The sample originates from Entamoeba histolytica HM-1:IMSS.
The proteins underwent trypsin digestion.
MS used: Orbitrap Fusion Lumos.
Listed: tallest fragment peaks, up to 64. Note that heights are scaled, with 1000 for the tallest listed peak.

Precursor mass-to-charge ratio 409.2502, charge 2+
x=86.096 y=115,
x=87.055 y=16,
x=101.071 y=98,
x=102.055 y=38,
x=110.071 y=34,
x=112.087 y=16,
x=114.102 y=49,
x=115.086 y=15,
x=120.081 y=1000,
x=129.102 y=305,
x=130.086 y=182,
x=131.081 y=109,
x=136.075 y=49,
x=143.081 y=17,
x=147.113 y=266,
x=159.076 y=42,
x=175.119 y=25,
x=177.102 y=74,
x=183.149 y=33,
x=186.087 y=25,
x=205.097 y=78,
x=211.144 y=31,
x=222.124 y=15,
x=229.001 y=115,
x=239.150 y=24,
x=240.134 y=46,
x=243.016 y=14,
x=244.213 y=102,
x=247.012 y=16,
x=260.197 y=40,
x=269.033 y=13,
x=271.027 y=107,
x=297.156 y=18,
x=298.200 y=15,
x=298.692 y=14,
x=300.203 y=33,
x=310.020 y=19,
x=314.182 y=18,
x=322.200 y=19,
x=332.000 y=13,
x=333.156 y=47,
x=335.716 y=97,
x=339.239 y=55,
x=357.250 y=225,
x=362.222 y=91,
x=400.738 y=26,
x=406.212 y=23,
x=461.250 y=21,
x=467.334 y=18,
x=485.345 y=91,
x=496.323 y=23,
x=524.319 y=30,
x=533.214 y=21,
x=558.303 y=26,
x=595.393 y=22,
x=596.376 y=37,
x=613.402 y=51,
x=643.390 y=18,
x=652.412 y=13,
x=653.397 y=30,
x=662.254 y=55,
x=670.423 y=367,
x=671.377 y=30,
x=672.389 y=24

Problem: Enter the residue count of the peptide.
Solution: Residues: 7.

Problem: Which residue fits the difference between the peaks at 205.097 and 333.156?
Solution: The residue matching the gap of 128.059 is glutamine (Q), residue mass 128.059.

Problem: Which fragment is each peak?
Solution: y1 +K = 147.11 | y2 +I = 260.20 | y3 +P = 357.25 | y4 +K = 485.35 | y5 +Q = 613.40 | y6 +G = 670.42 | y6^2 = 335.72 | b2 +FG = 205.10 | b3 +Q = 333.16 | b4 +K = 461.25 | b5 +P = 558.30 | y1-H2O = 129.10 | y1-NH3 = 130.09 | y3-H2O = 339.24 | y4-H2O = 467.33 | y5-NH3 = 596.38 | y5-NH3^2 = 298.69 | y6-NH3 = 653.40 | b4-H2O^2 = 222.12 | a2 = 177.10 | parent-NH3^2 = 400.74 | internal PI-CO = 183.15 | internal GQ = 186.09 | internal PI = 211.14 | internal GQK = 314.18 | imm. L/I = 86.10 | imm. Q = 101.07 | imm. F = 120.08

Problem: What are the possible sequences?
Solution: {"FGQKPIK": 0.99}

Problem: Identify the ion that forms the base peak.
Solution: The peak at m/z 120.081 is assigned to imm. F, which represents the immonium ion of phenylalanine.